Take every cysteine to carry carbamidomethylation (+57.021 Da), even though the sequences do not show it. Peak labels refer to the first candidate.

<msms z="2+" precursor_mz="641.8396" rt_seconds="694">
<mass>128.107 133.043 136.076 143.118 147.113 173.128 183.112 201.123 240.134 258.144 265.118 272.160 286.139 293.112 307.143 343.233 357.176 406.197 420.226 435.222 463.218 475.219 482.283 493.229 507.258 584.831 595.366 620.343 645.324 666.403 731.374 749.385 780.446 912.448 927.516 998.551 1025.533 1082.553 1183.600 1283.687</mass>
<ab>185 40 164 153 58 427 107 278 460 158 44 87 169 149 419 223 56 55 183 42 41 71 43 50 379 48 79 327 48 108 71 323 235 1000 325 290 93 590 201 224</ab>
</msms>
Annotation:
  147.113 y1
  307.143 y2
  420.226 y3
  507.258 y4
  620.343 y5
  749.385 y6
  912.448 y7
  1025.533 y8
  1082.553 y9
  1183.600 y10
  201.123 b2
  258.144 b3
  731.374 y6-H2O
  183.112 b2-H2O
  240.134 b3-H2O
  645.324 b6-H2O
  173.128 a2
  265.118 internal YE-CO
  272.160 internal TGI
  293.112 internal YE
  406.197 internal IYE
  435.222 internal TGIY
  463.218 internal GIYE
  493.229 internal YELS
  133.043 Imm-C(cam)
  136.076 Imm-Y
Putative peptide: VTGIYELSLCK
Probability correct: 99%
Modifications: only the fixed ones
Mass error: +0.6 ppm
Bond coverage: 10 of 10
Residues the ladder does not order: none

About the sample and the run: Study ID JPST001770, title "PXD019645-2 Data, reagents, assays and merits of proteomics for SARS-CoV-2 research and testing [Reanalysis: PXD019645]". Digested with trypsin. The data come from Orbitrap Fusion Lumos.